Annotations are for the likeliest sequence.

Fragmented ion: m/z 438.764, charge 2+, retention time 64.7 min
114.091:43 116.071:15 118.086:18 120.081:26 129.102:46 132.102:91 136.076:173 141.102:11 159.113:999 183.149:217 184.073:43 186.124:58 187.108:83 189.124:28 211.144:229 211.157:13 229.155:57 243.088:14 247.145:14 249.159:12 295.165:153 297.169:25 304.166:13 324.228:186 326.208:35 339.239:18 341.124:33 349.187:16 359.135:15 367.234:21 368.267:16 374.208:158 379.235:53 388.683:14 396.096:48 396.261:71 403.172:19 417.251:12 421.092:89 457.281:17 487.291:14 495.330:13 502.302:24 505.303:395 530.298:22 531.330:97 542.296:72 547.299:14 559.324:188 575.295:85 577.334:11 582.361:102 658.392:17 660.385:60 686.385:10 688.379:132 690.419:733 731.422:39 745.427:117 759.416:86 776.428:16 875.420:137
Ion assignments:
114.09,y1-H2O
132.10,y1
136.08,immonium Y
159.11,a2
183.15,internal-PL-CO
186.12,internal-GK
187.11,b2
211.14,internal-PL
295.17,y2
339.24,internal-KPL
374.21,internal-PLY
396.26,internal-GKPL
487.29,y4-H2O
502.30,internal-KPLY
505.30,y4
582.36,b6
690.42,y6
745.43,b7
Rank 1: SVGKPLYL
P(correct): 85%
Close rivals: none of these (confidence 15%)
Mods: none | Calculated monoisotopic mass: 875.5117 Da | Matched intensity: 66% | Backbone bonds with an ion: 4 of 7 | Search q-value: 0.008 | Precursor neutral mass: 875.513 Da

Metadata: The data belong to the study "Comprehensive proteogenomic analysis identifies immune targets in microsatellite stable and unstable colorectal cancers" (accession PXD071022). Sampled organism(s): Homo sapiens. Conditions of this sample: material: primary tumor tissue (colon); clinical group: colorectal adenocarcinoma; extract: HLA class I peptides (W6/32 immunoprecipitation). Undigested sample; no protease applied. The measurements were made on Orbitrap Ascend.